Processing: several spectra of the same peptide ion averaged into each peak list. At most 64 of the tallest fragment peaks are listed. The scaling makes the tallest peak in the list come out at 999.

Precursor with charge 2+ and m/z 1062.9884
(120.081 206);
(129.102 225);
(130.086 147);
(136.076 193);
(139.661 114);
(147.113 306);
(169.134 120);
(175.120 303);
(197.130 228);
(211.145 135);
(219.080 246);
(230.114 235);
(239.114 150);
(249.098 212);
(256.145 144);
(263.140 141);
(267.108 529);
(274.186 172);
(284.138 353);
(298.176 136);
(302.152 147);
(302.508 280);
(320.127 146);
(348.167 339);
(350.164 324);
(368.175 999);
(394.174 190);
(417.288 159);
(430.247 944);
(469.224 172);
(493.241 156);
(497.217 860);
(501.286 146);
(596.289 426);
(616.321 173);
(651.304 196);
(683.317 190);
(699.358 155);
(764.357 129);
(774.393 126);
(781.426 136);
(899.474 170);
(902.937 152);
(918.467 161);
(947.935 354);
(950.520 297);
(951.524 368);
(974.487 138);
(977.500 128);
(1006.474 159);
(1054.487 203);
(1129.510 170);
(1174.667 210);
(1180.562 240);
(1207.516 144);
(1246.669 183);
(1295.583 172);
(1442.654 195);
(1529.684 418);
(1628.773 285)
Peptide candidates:
1. MVHEVSFDDFTTQSAPWK, probability 99%
Molecular formula: C96H137N23O30S | Matched intensity: 60% | Bonds covered: 11 of 17 | Residues the ladder does not order: M1-V2, D9-F10, T11-S14, P16-W17
Assignments: 120.081 F immonium | 129.102 y1-H2O | 130.086 y1-NH3 | 147.113 y1 | 230.114 internal TQ | 239.114 internal HE-CO | 249.098 internal HE-H2O | 256.145 internal PW-CO | 267.108 internal HE | 284.138 internal PW | 350.164 b3-H2O | 368.175 b3 | 430.247 y3 | 469.224 a4 | 497.217 b4 | 501.286 y4 | 596.289 b5 | 683.317 b6 | 699.358 y6-NH3 | 918.467 y8 | 947.935 y16^2+ | 1054.487 precursor-NH3^2+ | 1180.562 y10 | 1207.516 b10 | 1295.583 y11 | 1442.654 y12 | 1529.684 y13 | 1628.773 y14

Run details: Sample from Escherichia coli. Fragment ions were generated by HCD.